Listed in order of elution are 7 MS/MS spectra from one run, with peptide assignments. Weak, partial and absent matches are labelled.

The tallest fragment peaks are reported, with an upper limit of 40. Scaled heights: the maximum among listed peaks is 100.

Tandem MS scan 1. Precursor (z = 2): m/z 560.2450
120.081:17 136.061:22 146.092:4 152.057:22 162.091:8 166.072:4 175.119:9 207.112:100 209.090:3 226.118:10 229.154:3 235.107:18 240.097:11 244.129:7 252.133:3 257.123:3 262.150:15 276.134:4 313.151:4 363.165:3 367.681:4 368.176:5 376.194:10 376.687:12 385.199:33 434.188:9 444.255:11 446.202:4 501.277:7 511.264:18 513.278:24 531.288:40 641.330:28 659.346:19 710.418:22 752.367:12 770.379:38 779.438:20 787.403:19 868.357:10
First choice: SFQQSS[+79.9663]LSR
Confidence: very likely, 85%
Other possibilities: SFQQS[+79.9663]SLSR, long shot, 10%
The doubt is over which residue is modified.
Labelled peaks (best match): {"y(1)": 175.119, "y(2)": 262.150, "b(2)": 235.107, "b(3)": 363.165, "y(4)-H3PO4": 444.255, "y(5)-H3PO4": 531.288, "y(6)-H3PO4": 659.346, "y(7)-H3PO4": 787.403, "y(7)-NH3": 868.357, "y(7)-H2O^2": 434.188, "a(2)": 207.112, "precursor-H3PO4^2": 511.264, "int. QQ": 257.123, "int. FQ": 276.134, "imm(F)": 120.081}

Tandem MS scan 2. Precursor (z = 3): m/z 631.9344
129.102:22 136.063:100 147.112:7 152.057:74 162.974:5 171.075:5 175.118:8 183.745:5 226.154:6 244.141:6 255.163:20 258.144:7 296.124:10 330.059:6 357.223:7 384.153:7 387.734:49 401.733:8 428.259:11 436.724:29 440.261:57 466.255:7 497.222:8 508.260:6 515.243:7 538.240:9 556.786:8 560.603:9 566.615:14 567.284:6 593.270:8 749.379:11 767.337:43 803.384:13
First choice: SRLT[+79.9663]PVS[+79.9663]PESSSTEEK
Confidence: very likely, 85%
Other possibilities: none close
Labelled peaks: {"y(1)": 147.112, "y(5)": 593.270, "y(7)": 767.337, "y(9)^2": 497.222, "b(2)": 244.141, "b(3)": 357.223, "b(4)": 538.240, "y(1)-H2O": 129.102, "y(2)-H2O": 258.144, "b(4)-H3PO4": 440.261, "b(7)-H3PO4": 803.384, "b(9)-H3PO4^2": 515.243}

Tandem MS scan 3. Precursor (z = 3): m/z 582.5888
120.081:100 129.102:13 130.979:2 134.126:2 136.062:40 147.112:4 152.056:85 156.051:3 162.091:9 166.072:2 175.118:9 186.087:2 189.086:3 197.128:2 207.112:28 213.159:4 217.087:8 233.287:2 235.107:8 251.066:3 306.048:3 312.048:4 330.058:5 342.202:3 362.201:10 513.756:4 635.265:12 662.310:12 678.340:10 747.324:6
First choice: FSEIY[+79.9663]HNINADQSK
Confidence: very likely, 85%
Other possibilities: none close
Labelled peaks: {"y(1)": 147.112, "y(3)": 362.201, "y(6)": 662.310, "b(2)": 235.107, "b(10)^2": 635.265, "y(1)-H2O": 129.102, "y(12)-H2O^2": 747.324, "a(2)": 207.112, "int. NA": 186.087, "imm(F)": 120.081}

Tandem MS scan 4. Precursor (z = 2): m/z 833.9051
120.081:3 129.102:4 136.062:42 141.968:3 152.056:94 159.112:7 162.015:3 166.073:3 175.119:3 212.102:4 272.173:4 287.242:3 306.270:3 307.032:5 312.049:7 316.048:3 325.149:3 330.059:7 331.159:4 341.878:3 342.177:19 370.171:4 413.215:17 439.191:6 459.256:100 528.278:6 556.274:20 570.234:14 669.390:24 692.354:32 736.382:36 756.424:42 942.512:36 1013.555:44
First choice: S[+79.9663]VSSNVASVSPIPAGSK
Confidence: likely, 65%
Other possibilities: SVS[+79.9663]SNVASVSPIPAGSK, long shot, 10%; SVSS[+79.9663]NVASVSPIPAGSK, long shot, 10%
The doubt is over which residue is modified.
Labelled peaks (best match): {"y(5)": 459.256, "y(7)": 669.390, "y(8)": 756.424, "y(10)": 942.512, "y(11)": 1013.555, "y(1)-H2O": 129.102, "y(15)-NH3^2": 692.354, "b(6)-H3PO4": 556.274}

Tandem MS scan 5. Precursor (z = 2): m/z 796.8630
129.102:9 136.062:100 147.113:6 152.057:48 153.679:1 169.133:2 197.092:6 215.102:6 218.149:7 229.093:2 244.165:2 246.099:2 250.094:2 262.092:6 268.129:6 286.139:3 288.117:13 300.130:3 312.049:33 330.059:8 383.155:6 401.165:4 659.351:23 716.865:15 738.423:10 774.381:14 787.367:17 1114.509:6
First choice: [+42.0106]-ATADTPAPASSGLS[+79.9663]PK
Confidence: toss-up, 55%
Other possibilities: [+42.0106]-ATADTPAPASS[+79.9663]GLSPK, long shot, 15%; [+42.0106]-ATADTPAPAS[+79.9663]SGLSPK, long shot, 10%; [+42.0106]-ATADT[+79.9663]PAPASSGLSPK, long shot, 10%
The doubt is over which residue is modified.
Labelled peaks (best match): {"y(1)": 147.113, "y(2)": 244.165, "b(2)": 215.102, "b(3)": 286.139, "b(4)": 401.165, "y(1)-H2O": 129.102, "b(2)-H2O": 197.092, "b(3)-H2O": 268.129, "b(4)-H2O": 383.155}

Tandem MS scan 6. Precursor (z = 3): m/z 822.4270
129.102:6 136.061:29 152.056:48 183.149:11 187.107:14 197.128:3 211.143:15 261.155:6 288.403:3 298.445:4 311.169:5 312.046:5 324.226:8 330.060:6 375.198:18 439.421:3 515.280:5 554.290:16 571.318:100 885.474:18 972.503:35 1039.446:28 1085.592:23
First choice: KLSNSSSSVS[+79.9663]PLILSSNLPVNNK
Confidence: long shot, 25%
Other possibilities: KLSNSSSS[+79.9663]VSPLILSSNLPVNNK, long shot, 15%; KLS[+79.9663]NSSSSVSPLILSSNLPVNNK, long shot, 15%; KLSNSSS[+79.9663]SVSPLILSSNLPVNNK, long shot, 10%
The doubt is over which residue is modified.
Labelled peaks (best match): {"y(2)": 261.155, "y(3)": 375.198, "y(5)": 571.318, "y(8)": 885.474, "y(9)": 972.503, "y(10)": 1085.592, "y(1)-H2O": 129.102, "y(5)-NH3": 554.290, "b(10)-H2O": 1039.446, "int. PL-CO": 183.149, "int. SV": 187.107, "int. PV": 197.128, "int. PL": 211.143, "int. PVN": 311.169, "int. PLI": 324.226}

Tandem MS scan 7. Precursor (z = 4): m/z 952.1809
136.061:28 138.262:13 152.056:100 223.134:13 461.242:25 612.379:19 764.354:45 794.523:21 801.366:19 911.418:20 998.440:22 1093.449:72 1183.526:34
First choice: STST[+79.9663]PNVHM[+15.9949]VSTTAPMDSNLIQLTGQSFSTDAAGSR
Confidence: long shot, 15%
Other possibilities: S[+79.9663]TSTPNVHM[+15.9949]VSTTAPMDSNLIQLTGQSFSTDAAGSR, long shot, 10%; STS[+79.9663]TPNVHM[+15.9949]VSTTAPMDSNLIQLTGQSFSTDAAGSR, long shot, 5%; STSTPNVHM[+15.9949]VS[+79.9663]TTAPMDSNLIQLTGQSFSTDAAGSR, long shot, 5%
The doubt is over which residue is modified.
Labelled peaks (best match): {"y(5)": 461.242, "y(8)": 764.354, "y(9)": 911.418, "y(10)": 998.440, "y(12)": 1183.526}

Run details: Sample from Homo sapiens. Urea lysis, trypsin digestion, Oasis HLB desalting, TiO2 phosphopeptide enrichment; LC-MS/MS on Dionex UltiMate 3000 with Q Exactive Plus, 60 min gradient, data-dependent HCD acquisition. Sample details: material: cancer cell line. Digestion was done with trypsin. The spectra were recorded on Q Exactive Plus.